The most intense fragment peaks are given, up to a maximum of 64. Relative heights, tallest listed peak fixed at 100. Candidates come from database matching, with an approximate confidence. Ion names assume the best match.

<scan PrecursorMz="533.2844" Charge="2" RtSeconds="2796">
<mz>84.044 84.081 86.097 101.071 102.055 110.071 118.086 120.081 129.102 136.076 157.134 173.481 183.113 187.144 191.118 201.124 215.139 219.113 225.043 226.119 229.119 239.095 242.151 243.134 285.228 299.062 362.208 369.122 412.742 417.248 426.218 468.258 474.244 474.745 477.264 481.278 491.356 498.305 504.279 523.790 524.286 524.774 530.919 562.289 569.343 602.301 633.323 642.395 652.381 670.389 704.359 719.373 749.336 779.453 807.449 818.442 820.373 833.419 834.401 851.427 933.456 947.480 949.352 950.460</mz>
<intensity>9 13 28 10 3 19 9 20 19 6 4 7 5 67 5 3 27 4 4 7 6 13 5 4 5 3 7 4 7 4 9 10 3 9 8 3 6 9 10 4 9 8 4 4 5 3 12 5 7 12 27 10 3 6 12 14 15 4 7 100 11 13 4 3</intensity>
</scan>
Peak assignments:
84.044  immonium E-18
84.081  immonium K-17
86.097  immonium L/I
102.055  immonium E
118.086  y1
120.081  immonium F
187.144  a2
191.118  int(FA-28)
215.139  b2
219.113  int(FA)
362.208  b3
417.248  y4
426.218  y8^2
474.244  y9-17^2
474.745  b9^2
504.279  y5
524.774  parent-17^2
562.289  b5
633.323  y6
704.359  y7
833.419  y8-18
834.401  y8-17
851.427  y8
947.480  y9-17
Call: TLFAESGNKV - 0.99
Calculated monoisotopic mass: 1064.5502 Da; Precursor error: +3.8 ppm; Share of listed intensity explained: 58%; Backbone bonds with an ion: 6 of 9; Species: Homo sapiens; Neutral mass: 1064.554 Da; Residues whose order the peaks leave open: T1-L2, G7-K9

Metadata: The sample is from Homo sapiens. The sample: run type: fraction series; strain: SK-N-MC expressing HLA-A*02:01; material: cells; health: Ewing sarcoma; treatment: untreated; extract: HLA class I peptides (bb7.2 immunoprecipitation); fraction: 7. Data were acquired on peptides that had not been treated with a protease. The data come from Orbitrap Fusion.